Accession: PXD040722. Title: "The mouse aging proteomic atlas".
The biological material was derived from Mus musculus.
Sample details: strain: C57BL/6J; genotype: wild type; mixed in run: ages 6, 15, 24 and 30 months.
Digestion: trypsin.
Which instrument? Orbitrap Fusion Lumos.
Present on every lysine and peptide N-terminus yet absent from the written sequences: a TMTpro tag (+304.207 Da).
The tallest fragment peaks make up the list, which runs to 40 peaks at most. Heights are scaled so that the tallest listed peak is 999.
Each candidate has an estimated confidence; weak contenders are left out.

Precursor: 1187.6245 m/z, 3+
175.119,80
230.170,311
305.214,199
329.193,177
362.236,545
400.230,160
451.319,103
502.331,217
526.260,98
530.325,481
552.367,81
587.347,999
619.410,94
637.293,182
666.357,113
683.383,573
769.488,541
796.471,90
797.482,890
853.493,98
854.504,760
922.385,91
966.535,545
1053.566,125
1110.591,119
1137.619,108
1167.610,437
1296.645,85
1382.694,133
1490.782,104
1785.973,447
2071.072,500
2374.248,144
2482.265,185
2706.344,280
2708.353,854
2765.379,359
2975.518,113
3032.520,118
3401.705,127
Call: not identified
Observed mass: 3559.852 Da